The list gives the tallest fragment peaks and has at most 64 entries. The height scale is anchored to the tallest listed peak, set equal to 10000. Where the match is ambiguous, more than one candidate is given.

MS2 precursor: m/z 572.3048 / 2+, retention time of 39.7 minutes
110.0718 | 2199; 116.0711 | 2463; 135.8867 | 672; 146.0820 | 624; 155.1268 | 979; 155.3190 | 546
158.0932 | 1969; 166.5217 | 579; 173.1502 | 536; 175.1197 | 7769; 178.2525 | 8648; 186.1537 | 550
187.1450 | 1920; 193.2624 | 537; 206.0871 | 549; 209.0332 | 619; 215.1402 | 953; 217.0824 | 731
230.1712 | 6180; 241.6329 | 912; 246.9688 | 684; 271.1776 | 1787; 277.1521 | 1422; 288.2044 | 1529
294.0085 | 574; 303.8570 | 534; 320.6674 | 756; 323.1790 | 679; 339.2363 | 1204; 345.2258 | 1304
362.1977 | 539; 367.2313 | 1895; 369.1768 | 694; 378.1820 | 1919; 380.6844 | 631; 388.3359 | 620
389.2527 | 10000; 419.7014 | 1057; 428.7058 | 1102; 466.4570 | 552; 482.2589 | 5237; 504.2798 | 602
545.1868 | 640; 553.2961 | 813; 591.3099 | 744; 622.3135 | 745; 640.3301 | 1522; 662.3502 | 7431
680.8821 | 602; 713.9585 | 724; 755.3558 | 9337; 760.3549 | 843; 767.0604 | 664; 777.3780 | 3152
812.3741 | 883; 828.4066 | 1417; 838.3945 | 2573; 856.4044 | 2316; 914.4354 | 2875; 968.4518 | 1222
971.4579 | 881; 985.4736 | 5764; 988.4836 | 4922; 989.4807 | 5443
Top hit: (tmt)-HDASDTIR, 0.99
Modified residues: a TMT 6/10/11-plex tag on the N-terminus
Formula: C44[13C]4H79N14[15N]O17
Share of listed intensity explained: 61%
Bond coverage: 7 of 7
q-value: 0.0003
Species: Desulfitobacterium hafniense
Precursor neutral mass: 1142.595 Da
Cleavage: one end was not made by the enzyme
Stretches of unproven order: none
Annotated peaks: 175.1197 [y1 +R], 288.2044 [y2 +I], 389.2527 [y3 +T], 504.2798 [y4 +D], 591.3099 [y5 +S], 662.3502 [y6 +A], 777.3780 [y7 +D], 367.2313 [b1 +(tmt)-H], 482.2589 [b2 +D], 553.2961 [b3 +A], 640.3301 [b4 +S], 320.6674 [b4²⁺], 755.3558 [b5 +D], 378.1820 [b5²⁺], 856.4044 [b6 +T], 428.7058 [b6²⁺], 158.0932 [y1-NH3], 271.1776 [y2-NH3], 760.3549 [y7-NH3], 622.3135 [b4-H2O], 369.1768 [b5-H2O²⁺], 838.3945 [b6-H2O], 419.7014 [b6-H2O²⁺], 339.2363 [a1], 828.4066 [a6], 187.1450 [internal TI-CO], 215.1402 [internal TI], 217.0824 [internal DT], 110.0718 [imm(H)], 230.1712 [tag ion]

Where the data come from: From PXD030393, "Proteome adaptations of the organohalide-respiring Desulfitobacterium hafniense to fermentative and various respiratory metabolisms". The sample derives from Desulfitobacterium hafniense DCB-2. Recorded for this sample: strain: DCB-2; material: cells; extract: OFF-Gel peptide fraction; fraction: 04. The peptides come from proteins digested with trypsin. Instrument: Orbitrap Fusion Lumos, HCD.